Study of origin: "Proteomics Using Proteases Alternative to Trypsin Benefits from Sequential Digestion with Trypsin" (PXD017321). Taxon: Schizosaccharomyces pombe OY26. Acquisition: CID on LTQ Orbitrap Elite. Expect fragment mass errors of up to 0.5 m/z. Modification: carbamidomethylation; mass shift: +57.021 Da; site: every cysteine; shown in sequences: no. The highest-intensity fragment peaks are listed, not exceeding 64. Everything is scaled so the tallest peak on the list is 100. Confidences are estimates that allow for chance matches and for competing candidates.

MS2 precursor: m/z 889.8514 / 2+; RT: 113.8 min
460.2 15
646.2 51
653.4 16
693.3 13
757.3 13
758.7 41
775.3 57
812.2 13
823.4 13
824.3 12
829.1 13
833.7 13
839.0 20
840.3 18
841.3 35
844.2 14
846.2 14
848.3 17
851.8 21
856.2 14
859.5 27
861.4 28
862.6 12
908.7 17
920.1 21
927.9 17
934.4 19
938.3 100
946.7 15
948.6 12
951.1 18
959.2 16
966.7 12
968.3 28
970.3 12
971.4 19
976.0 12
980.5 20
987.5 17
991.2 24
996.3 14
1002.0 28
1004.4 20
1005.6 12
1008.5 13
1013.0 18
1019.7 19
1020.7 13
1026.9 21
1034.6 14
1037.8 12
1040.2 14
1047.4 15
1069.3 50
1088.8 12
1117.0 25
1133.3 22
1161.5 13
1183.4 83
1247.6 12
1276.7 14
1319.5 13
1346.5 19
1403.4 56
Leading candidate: DFLGYNMYEWCGHS
ID confidence: confident, 99%
Alternatives: none found
Precursor mass error: +1.0 ppm
Explained intensity: 43%
Backbone bonds with an ion: 9 of 13
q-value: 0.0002
From protein: 1,3-beta-glucanosyltransferase gas2 (gas2, Q9USU5)
Position in protein: 225-238
Observed mass: 1777.688 Da
Order taken from the database: D1-F2, C11-S14
Assignments: 460.2 -> y4 | 646.2 -> y5 | 693.3 -> b6-17 | 758.7 -> y12^2+ | 775.3 -> y6 | 823.4 -> b7-18 or y13-18^2+ | 841.3 -> b7 | 938.3 -> y7 | 1004.4 -> b8 | 1005.6 -> b8 M+1 | 1069.3 -> y8 | 1133.3 -> b9 | 1183.4 -> y9 | 1319.5 -> b10 | 1346.5 -> y10 | 1403.4 -> y11